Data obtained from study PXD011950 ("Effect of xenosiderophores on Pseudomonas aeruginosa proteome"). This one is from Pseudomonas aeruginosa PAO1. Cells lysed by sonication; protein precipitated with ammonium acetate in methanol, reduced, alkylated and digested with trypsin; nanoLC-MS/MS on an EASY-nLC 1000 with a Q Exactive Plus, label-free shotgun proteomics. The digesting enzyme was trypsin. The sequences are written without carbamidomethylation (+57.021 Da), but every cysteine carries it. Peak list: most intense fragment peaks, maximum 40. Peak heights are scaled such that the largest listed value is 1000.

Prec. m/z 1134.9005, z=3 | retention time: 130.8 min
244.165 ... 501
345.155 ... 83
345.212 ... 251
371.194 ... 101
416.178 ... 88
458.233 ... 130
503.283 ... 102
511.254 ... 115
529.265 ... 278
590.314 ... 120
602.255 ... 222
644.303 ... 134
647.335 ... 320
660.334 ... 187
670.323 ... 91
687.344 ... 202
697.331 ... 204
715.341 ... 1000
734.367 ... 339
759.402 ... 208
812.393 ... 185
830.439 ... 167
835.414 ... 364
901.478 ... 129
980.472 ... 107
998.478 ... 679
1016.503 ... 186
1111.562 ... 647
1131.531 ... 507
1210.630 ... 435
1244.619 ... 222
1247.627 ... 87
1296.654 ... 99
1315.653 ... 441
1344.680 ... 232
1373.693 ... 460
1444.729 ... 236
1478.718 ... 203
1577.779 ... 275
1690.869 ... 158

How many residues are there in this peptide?
It contains 34 residues.

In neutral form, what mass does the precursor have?
Evaluating 3 × (m/z − 1.00728) gives 3401.680 Da.

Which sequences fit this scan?
LAADSAWPPPPAAEVAADDLAYVIYTSGSTGTPK, probability 0.99

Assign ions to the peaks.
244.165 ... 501 y(2)
345.155 ... 83 SAW internal
345.212 ... 251 y(3)
371.194 ... 101 b(4)
416.178 ... 88 unassigned
458.233 ... 130 unassigned
503.283 ... 102 y(5)
511.254 ... 115 b(6)-H2O
529.265 ... 278 b(6)
590.314 ... 120 y(6)
602.255 ... 222 unassigned
644.303 ... 134 unassigned
647.335 ... 320 y(7)
660.334 ... 187 unassigned
670.323 ... 91 unassigned
687.344 ... 202 y(13)++
697.331 ... 204 b(7)-H2O
715.341 ... 1000 b(7)
734.367 ... 339 y(8)
759.402 ... 208 unassigned
812.393 ... 185 b(8)
830.439 ... 167 unassigned
835.414 ... 364 y(9)
901.478 ... 129 unassigned
980.472 ... 107 y(10)-H2O
998.478 ... 679 y(10)
1016.503 ... 186 unassigned
1111.562 ... 647 y(11)
1131.531 ... 507 unassigned
1210.630 ... 435 y(12)
1244.619 ... 222 unassigned
1247.627 ... 87 y(25)++
1296.654 ... 99 unassigned
1315.653 ... 441 unassigned
1344.680 ... 232 y(27)++
1373.693 ... 460 y(13)
1444.729 ... 236 y(14)
1478.718 ... 203 unassigned
1577.779 ... 275 unassigned
1690.869 ... 158 unassigned

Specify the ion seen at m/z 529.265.
m/z 529.265 is identified as b(6), representing the first 6 residues (LAADSA), charge 1+.

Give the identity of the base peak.
What appears at m/z 715.341 is b(7), namely the first 7 residues (LAADSAW), charge 1+.

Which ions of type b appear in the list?
b4, b6, b7 and b8.

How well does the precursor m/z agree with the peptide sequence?
Theoretical m/z 1134.8962; mass error +3.8 ppm.